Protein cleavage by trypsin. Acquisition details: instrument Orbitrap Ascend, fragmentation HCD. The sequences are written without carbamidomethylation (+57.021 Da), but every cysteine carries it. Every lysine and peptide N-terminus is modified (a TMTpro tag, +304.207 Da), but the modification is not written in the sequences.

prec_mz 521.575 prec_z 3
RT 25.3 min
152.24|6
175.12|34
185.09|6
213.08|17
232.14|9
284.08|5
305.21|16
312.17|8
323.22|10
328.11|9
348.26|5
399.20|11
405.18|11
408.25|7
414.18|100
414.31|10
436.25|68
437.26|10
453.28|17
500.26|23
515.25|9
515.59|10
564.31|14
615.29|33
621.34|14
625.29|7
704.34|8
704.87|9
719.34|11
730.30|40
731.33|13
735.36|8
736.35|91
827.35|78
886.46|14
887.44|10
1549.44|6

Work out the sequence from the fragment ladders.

The neutral mass of the precursor (m/z 521.575, 3+) is 1561.703 Da.

From a start of water plus a proton (19.018), the y ions read from the C-terminal end:
y1 175.12: +156.10 = R
y2 312.17: +137.05 = H
y3 399.20: +87.03 = S
y4 500.26: +101.06 = T
y5 615.29: +115.03 = D
y6 730.30: +115.01 = D
y7 827.35: +97.05 = P
Last y -> MH+ (whole peptide): 735.36 = a gap that this step does not resolve

Series: b; read from: N-terminus; start: a proton (1.007):
b1 436.25: +435.24 = M with the terminal +304.21
b2 564.31: +128.06 = Q
b3 621.34: +57.03 = G
b4 736.35: +115.01 = D

Record: peptide MQGDPDDTSHR, matched; mass 1561.712 Da, calculated.

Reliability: near certain
Peaks accounted for: 175.12 -> y1, 213.08 -> internal DP, 305.21 -> tag ion, 312.17 -> y2, 328.11 -> internal DPD, 399.20 -> y3, 405.18 -> y7-H2O^2+, 408.25 -> a1, 414.18 -> y7^2+, 436.25 -> b1, 500.26 -> y4, 564.31 -> b2, 615.29 -> y5, 621.34 -> b3, 719.34 -> b4-NH3, 730.30 -> y6, 736.35 -> b4, 827.35 -> y7